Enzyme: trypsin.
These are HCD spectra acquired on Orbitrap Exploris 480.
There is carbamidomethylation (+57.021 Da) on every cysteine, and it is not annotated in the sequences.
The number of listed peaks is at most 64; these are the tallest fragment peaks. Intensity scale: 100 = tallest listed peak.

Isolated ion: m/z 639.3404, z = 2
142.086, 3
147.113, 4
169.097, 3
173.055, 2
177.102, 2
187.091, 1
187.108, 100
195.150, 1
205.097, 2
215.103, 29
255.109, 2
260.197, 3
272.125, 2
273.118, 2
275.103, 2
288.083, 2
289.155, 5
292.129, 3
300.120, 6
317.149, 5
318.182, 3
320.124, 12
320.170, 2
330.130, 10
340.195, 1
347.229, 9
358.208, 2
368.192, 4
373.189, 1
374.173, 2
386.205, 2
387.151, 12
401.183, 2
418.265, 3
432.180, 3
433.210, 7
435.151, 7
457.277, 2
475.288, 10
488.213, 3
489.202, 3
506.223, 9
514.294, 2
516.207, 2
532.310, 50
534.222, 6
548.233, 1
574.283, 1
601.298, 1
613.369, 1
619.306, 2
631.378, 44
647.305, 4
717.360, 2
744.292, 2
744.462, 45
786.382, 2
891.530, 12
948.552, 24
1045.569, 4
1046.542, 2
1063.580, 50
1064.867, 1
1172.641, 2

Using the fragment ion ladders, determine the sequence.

Precursor (2+) at m/z 639.3404: neutral mass 1276.666 Da.

Reading the y ions from the C-terminus, with water plus a proton (19.018) as the start:
y1 147.113: +128.095 = K
y2 260.197: +113.084 = L/I
y3 347.229: +87.032 = S
y4 418.265: +71.036 = A
y5 475.288: +57.023 = G
y6 532.310: +57.022 = G
y7 631.378: +99.068 = V
y8 744.462: +113.084 = L/I
y9 891.530: +147.068 = F
y10 948.552: +57.022 = G
y11 1063.580: +115.028 = D
Difference between MH+ and the last y ion: 214.09 = a gap consistent with D + V

b series read N-terminus first; origin at a proton (1.007):
b2 215.103: +214.096 = a gap consistent with D + V
b3 330.130: +115.027 = D
b4 387.151: +57.021 = G
b5 534.222: +147.071 = F
b6 647.305: +113.083 = L/I

That gives (214.096 Da)DGFLVGGASLK; these steps do not settle the rest. L = Leu or Ile.

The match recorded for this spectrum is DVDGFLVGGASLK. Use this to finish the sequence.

- DV: calculated 214.095, observed 214.096
Peptide mass: 1276.666 Da (calculated).

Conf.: very high
Fragment matches: a2 187.11, y6 532.31, y11 1063.58, y8 744.46, y7 631.38, b2 215.10, y10 948.55, internal DGF 320.12, y9 891.53, b4 387.15, b3 330.13, y5 475.29, y3 347.23, a5 506.22, internal DGFL 433.21, b5 534.22, y1 147.11, b6 647.31, y11-H2O 1045.57, y2 260.20, internal GFL 318.18, y4 418.27, internal GF 205.10, internal VDG 272.13, internal GGAS 273.12, internal DG 173.06, y5-H2O 457.28, internal GF-CO 177.10, b5-H2O 516.21, y6-H2O 514.29, a6 619.31, y7-H2O 613.37